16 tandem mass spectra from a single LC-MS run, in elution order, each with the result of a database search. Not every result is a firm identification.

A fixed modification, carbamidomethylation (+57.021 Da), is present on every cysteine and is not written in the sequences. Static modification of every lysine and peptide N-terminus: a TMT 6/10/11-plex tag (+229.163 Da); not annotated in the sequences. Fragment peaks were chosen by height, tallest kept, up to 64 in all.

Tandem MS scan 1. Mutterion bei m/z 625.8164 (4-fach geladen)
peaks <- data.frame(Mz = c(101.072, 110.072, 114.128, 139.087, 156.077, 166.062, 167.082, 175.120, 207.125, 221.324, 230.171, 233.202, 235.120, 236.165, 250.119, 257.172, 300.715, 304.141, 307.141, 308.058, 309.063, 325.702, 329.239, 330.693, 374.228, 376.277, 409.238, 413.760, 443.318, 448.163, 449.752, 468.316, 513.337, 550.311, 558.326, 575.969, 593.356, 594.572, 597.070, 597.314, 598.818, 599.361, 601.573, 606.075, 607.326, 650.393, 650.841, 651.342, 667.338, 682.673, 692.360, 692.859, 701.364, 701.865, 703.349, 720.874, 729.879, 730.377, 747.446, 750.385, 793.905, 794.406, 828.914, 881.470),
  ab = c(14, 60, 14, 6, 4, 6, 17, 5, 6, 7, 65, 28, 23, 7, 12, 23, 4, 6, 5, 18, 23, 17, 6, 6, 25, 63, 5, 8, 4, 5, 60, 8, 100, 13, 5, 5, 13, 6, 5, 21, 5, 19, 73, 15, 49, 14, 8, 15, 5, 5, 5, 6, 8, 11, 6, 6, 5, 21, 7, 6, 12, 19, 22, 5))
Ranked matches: none found

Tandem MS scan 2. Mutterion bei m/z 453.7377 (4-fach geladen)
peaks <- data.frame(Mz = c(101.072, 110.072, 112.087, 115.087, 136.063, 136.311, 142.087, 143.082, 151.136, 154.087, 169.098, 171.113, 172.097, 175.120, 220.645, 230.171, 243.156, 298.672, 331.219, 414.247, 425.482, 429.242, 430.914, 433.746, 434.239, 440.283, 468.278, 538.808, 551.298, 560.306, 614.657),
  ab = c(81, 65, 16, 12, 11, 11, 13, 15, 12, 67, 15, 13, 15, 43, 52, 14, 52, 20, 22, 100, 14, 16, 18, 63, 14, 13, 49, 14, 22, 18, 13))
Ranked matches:
  THQPERPRS[Phospho]PAAR	70%
  none of these	30%
Assigned peaks:
101.072: Q immonium
110.072: H immonium
112.087: R-NH3 immonium
175.120: y1
230.171: intact tag
298.672: b3++
331.219: b1
414.247: y4
429.242: parent-H3PO4++++
440.283: a2
468.278: b2

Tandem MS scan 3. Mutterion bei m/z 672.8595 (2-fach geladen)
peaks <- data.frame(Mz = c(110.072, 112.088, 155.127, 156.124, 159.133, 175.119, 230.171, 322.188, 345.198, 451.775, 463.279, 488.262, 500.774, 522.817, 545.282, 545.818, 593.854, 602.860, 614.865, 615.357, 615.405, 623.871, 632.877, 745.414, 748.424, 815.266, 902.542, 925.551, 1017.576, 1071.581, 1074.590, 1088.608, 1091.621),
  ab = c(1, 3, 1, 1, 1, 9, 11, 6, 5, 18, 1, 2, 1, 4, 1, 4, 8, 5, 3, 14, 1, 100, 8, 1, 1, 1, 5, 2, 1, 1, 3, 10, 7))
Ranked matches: no peptide assigned

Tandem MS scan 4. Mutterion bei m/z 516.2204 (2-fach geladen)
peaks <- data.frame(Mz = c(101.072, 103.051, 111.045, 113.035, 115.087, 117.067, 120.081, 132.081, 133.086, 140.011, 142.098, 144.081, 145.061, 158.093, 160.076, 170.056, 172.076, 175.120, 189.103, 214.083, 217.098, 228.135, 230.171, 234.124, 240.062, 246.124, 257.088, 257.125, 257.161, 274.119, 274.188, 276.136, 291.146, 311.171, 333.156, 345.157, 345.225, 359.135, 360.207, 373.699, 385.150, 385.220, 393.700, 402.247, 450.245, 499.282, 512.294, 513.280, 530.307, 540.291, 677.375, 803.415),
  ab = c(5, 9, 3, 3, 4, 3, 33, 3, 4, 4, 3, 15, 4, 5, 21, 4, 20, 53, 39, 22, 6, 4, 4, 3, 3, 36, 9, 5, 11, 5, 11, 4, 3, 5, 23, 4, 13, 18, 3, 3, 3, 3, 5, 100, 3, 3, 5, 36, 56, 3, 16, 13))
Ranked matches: no peptide assigned

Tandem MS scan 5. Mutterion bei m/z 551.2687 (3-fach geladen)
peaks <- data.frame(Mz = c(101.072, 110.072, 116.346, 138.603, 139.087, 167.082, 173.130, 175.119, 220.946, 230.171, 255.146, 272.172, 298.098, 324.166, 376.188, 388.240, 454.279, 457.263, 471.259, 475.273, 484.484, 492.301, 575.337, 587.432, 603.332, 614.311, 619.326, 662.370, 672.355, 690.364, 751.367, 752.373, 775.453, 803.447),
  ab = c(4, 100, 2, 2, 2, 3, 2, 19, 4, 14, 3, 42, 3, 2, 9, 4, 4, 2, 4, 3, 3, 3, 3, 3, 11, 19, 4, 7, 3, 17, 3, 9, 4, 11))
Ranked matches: no peptide assigned

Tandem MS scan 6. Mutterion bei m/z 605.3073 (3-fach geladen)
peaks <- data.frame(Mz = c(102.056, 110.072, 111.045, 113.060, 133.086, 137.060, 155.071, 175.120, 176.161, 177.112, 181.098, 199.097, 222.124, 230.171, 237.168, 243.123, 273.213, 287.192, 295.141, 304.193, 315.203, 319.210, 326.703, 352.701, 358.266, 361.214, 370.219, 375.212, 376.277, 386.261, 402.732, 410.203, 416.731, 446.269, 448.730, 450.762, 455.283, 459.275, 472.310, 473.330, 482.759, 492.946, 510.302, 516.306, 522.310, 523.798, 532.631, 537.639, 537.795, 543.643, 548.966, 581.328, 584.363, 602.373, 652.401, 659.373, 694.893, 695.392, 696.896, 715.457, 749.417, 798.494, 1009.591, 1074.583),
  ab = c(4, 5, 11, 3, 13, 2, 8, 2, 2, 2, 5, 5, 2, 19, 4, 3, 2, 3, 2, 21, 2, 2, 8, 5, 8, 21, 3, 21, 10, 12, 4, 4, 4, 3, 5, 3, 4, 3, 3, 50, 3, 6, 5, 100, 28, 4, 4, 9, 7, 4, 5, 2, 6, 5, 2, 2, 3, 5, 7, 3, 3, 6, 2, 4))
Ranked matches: unassigned

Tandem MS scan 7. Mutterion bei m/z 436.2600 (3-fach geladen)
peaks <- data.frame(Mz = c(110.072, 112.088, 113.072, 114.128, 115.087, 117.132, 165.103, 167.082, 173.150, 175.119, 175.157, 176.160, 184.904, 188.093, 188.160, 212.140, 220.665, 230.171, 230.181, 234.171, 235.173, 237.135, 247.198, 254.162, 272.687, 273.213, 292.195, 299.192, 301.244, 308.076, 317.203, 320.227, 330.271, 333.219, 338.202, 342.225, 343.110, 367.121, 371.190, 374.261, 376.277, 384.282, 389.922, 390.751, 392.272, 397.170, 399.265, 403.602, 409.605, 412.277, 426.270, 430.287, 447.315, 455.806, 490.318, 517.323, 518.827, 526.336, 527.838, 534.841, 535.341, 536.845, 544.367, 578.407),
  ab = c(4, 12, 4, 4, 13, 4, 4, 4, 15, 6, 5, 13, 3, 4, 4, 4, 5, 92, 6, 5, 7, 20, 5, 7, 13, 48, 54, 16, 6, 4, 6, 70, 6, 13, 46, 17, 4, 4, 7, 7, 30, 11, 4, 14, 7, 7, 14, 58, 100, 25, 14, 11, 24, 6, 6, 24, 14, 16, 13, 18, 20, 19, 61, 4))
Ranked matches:
  S[Phospho]LPRPAK	70%
  none of these	30%
Assigned peaks:
112.088: R-NH3 immonium
230.171: intact tag
272.687: y3++
333.219: b4-H3PO4++
342.225: y4-NH3++
376.277: y1
390.751: y5-NH3++
397.170: b1
399.265: y5++
403.602: parent-H3PO4+++
412.277: b2-H3PO4
430.287: y2-NH3
447.315: y2
455.806: y6++
544.367: y3

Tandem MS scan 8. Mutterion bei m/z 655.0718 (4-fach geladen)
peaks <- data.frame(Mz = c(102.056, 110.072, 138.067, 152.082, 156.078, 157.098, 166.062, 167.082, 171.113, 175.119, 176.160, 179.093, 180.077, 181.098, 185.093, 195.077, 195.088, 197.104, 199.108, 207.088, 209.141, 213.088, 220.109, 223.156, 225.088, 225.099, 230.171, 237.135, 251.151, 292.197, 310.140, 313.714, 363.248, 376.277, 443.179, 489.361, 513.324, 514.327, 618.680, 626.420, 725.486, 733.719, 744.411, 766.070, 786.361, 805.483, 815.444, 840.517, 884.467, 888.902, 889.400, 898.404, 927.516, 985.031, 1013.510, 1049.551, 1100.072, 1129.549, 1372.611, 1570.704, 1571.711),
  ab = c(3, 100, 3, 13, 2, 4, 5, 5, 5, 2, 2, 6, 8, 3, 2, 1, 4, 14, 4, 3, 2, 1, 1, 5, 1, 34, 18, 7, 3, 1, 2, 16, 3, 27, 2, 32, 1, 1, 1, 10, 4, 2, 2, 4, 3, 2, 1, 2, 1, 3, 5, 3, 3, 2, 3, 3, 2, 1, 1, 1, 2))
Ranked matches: unidentified

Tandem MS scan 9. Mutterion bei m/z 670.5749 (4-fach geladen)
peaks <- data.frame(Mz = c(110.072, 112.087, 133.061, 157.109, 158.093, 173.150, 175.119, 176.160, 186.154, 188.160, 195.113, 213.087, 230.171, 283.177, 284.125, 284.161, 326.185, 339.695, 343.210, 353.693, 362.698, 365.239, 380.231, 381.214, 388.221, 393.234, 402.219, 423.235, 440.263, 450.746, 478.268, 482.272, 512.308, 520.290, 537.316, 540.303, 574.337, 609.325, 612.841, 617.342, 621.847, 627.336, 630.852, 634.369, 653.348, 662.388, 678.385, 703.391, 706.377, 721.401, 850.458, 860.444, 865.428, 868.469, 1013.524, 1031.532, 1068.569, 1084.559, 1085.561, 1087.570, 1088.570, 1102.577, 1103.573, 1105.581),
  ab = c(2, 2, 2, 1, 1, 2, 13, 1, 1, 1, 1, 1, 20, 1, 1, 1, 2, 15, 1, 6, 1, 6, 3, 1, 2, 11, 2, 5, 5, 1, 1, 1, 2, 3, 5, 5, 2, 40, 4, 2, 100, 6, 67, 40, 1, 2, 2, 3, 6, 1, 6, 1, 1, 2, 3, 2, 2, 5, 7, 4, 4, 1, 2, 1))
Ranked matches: no reliable match

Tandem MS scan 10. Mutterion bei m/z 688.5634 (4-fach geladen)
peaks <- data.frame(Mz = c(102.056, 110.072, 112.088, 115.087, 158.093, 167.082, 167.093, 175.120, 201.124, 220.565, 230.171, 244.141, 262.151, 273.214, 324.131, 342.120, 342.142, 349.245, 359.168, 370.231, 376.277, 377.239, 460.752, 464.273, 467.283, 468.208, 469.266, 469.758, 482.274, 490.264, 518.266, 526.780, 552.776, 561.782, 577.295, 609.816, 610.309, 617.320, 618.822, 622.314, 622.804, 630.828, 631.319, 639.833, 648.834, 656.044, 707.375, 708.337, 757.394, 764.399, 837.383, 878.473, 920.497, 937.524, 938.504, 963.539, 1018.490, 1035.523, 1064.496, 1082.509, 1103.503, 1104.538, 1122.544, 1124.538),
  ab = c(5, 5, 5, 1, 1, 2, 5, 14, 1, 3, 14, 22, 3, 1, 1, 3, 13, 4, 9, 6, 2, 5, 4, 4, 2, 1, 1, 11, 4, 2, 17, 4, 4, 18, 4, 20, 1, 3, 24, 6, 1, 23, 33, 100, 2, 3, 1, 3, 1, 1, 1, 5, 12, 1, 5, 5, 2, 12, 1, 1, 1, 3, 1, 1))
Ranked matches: no confident match

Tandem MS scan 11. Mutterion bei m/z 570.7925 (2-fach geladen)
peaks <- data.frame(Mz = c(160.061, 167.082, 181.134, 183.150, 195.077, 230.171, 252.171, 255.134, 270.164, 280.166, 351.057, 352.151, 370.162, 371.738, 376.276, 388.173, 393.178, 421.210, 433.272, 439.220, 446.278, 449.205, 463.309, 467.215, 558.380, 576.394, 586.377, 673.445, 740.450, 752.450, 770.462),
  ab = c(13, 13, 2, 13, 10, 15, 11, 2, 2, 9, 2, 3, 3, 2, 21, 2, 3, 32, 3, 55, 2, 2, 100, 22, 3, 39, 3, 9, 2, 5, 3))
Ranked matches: unassigned

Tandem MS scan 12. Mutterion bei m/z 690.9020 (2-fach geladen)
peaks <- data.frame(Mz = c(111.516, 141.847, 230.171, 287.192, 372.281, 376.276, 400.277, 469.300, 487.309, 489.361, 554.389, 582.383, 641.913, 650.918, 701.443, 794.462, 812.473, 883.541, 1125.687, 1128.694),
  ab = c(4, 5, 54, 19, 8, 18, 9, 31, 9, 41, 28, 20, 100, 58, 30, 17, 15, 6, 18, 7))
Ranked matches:
  GLS[Phospho]LPDIK	98%
Theoretical neutral mass: 1379.7831 Da
Assigned peaks:
230.171: intact tag
287.192: b1
372.281: a2
376.276: y1
400.277: b2
469.300: b3-H3PO4
489.361: y2
582.383: b4-H3PO4
641.913: parent-H3PO4++
701.443: y4
794.462: b6-H3PO4
883.541: y6-H3PO4

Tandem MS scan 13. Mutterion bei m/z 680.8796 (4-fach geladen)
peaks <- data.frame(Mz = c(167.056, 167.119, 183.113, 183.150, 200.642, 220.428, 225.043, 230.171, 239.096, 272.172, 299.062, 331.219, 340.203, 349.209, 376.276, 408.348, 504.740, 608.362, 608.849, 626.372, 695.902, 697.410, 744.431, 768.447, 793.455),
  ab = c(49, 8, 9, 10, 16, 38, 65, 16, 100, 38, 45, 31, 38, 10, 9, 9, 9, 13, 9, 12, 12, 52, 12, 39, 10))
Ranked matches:
  TPPTAALSAPPPLISTLGGRPGS[Phospho]PR	50%
  none of these	50%
Assigned peaks:
230.171: intact tag
272.172: y2
331.219: b1
608.362: b4-H2O
626.372: b4
697.410: b5
768.447: b6

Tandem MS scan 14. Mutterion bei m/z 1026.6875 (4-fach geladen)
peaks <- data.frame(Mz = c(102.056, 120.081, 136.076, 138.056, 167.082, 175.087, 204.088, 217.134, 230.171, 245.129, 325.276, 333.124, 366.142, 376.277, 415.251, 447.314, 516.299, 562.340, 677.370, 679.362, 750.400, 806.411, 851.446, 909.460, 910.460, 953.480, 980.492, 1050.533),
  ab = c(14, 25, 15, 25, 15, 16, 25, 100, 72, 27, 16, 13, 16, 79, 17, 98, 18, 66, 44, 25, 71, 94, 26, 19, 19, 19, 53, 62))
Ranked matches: unassigned

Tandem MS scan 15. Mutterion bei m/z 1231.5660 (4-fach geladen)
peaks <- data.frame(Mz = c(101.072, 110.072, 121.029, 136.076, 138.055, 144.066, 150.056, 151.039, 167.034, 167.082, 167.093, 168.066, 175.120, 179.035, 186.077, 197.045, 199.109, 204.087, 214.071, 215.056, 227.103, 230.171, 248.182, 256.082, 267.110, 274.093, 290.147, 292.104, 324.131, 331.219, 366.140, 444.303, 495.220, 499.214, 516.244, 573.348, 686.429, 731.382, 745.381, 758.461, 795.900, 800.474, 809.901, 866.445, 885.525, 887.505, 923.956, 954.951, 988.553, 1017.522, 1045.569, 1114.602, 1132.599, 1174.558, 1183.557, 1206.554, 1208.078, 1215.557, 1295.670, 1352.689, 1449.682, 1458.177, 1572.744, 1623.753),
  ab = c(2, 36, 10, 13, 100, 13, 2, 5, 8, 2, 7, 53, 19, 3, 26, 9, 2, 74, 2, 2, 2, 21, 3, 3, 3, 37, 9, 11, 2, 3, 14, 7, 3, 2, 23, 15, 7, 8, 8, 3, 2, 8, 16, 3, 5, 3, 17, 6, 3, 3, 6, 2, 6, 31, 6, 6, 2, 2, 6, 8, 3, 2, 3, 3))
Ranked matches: unassigned

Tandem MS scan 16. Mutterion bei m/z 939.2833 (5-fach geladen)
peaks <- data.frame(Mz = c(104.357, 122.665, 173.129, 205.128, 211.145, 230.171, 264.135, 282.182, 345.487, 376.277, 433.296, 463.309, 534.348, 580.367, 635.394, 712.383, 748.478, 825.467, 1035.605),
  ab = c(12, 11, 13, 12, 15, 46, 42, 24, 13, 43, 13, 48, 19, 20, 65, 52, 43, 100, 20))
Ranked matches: no reliable match

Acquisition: The sample is from Mus musculus. Recorded for this sample: method: TMT labelled, phosphopeptide enrichment, LC-MS/MS. Digestion of the proteins employed trypsin. Fragmentation used: HCD.